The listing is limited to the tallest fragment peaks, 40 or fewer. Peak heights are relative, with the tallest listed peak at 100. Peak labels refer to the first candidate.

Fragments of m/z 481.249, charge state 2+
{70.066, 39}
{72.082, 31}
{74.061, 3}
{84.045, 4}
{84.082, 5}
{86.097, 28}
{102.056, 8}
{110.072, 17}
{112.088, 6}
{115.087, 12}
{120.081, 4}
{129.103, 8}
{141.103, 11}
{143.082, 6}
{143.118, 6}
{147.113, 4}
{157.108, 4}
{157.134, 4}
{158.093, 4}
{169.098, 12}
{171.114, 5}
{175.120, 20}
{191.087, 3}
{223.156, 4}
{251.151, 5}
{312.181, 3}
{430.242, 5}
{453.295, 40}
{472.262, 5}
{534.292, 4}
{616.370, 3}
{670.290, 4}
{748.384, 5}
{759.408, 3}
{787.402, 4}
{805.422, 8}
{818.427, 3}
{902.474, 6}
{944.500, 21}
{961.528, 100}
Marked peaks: 147.113 = y1 +K, 534.292 = y5, 748.384 = y7 +DV, 129.103 = y1-H2O, 72.082 = imm V, 74.061 = imm T, 84.082 = imm K-NH3
Top hit: GGVDVTATNK (90%)
Monoisotopic mass: 960.4876 Da | Bonds covered: 3 of 9 | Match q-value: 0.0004 | Protein match: TQXA domain-containing protein (SRIMR7_26685, A0ABY3Z6I0) | Species: Streptomyces rimosus | Precursor neutral mass: 960.483 Da | Order taken from the database: G1-V3, D4-V5, T6-N9

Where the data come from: Sample organism: Streptomyces rimosus subsp. rimosus. The sample: material: cells. Peptides were generated by digestion with trypsin. Measured on Q Exactive HF. Fragment peaks have been charge-reduced to 1+ wherever their charge could be determined.